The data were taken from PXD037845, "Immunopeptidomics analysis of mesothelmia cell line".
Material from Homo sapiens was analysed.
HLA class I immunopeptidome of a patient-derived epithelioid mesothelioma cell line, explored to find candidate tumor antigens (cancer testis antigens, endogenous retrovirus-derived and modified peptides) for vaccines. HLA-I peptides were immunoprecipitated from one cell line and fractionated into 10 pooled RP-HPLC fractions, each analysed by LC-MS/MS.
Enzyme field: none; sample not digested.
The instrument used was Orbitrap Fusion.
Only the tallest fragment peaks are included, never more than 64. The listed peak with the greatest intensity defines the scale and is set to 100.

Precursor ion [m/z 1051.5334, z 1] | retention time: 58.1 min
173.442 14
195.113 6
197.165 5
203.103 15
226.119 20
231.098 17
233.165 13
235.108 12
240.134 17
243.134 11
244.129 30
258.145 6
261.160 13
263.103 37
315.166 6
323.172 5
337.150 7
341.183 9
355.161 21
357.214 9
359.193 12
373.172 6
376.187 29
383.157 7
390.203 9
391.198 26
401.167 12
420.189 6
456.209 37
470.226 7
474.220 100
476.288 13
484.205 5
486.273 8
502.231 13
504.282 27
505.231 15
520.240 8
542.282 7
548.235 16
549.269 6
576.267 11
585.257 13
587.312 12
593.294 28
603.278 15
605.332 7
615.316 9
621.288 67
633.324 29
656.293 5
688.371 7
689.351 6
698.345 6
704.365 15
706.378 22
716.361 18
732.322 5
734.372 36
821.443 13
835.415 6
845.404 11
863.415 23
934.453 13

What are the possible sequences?
TEKDFLEAV, 99%

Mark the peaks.
203.103 a2, 231.098 b2, 355.161 internal EKD-H2O, 359.193 b3, 373.172 internal EKD, 376.187 internal DFL, 390.203 internal FLE, 391.198 internal KDF, 456.209 b4-H2O, 474.220 b4, 504.282 internal KDFL, 505.231 internal DFLE, 520.240 internal EKDF, 593.294 a5, 603.278 b5-H2O, 621.288 b5, 706.378 a6, 716.361 b6-H2O, 734.372 b6, 821.443 y7, 835.415 a7, 845.404 b7-H2O, 863.415 b7, 934.453 b8

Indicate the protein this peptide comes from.
26S proteasome regulatory subunit 7 (PSMC2, P35998), residues 405 to 413.